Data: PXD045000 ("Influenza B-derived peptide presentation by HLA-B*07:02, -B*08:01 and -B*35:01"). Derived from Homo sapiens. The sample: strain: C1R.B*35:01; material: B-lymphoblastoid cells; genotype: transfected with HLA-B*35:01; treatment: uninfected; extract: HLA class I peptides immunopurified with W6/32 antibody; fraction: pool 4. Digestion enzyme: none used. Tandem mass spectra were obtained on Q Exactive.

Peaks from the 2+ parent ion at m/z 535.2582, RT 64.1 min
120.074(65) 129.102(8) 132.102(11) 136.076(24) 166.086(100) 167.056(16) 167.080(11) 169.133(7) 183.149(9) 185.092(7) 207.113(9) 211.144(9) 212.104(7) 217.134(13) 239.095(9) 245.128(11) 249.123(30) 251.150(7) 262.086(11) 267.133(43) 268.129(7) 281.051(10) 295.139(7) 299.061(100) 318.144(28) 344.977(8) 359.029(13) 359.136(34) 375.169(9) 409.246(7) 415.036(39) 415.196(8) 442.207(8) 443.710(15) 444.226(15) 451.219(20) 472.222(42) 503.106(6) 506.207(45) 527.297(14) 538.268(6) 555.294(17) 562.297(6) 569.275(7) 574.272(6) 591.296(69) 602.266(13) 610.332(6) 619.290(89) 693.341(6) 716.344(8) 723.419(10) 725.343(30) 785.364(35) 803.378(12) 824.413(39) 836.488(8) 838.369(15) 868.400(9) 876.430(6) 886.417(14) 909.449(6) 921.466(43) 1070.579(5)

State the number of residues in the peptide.
The peptide is 9 residues long.

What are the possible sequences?
1. FPNM[Oxidation]LPSTF (very strong)

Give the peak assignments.
166.086 → y1
217.134 → a2
245.128 → b2
249.123 → y2-18
267.133 → y2
359.136 → int PNM[Oxidation]
375.169 → int NM[Oxidation]L
442.207 → b4-64
451.219 → y4
472.222 → int PNM[Oxidation]L
506.207 → b4
555.294 → b5-64
569.275 → int PNM[Oxidation]LP
591.296 → a5
602.266 → b5-17
619.290 → b5
716.344 → b6
785.364 → b7-18
803.378 → b7
886.417 → b8-18

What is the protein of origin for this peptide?
Mitochondrial proton/calcium exchanger protein (LETM1, O95202), residues 232 to 240.

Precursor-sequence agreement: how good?
The m/z should be 535.2548 in theory, so the error is +6.4 ppm.

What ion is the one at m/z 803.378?
The signal at m/z 803.378 is annotated b7: the first 7 residues (FPNMLPS), charge 1+.

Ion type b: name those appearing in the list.
b2, b4, b5, b6 and b7.